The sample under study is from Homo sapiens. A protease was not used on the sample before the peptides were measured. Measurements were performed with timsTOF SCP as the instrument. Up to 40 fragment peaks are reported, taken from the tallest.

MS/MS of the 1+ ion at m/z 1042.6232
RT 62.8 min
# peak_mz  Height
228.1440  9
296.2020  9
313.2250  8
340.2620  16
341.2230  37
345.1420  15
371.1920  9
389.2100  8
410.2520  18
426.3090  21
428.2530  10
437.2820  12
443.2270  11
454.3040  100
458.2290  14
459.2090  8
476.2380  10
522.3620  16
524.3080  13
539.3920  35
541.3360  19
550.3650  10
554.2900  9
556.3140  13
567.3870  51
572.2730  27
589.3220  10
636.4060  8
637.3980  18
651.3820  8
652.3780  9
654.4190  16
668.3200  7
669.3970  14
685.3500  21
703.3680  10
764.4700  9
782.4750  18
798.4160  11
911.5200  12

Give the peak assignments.
340.2620  b3
341.2230  int(LIN)
345.1420  int(SQE)
371.1920  y3-H2O
389.2100  y3
426.3090  a4
428.2530  int(INIS)
437.2820  b4-NH3
443.2270  int(NISQ)
454.3040  b4
458.2290  y4-H2O
459.2090  y4-NH3
476.2380  y4
539.3920  a5
550.3650  b5-NH3
567.3870  b5
589.3220  y5
636.4060  b6-H2O
637.3980  b6-NH3
654.4190  b6
685.3500  y6-H2O
703.3680  y6
764.4700  b7-H2O
782.4750  b7
911.5200  b8

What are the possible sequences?
* ILINISQEL (90%)

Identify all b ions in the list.
b3, b4, b5, b6, b7 and b8.

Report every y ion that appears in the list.
y3, y4, y5 and y6.

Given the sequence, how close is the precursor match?
By calculation the m/z is 1042.6143, which means an error of +8.5 ppm.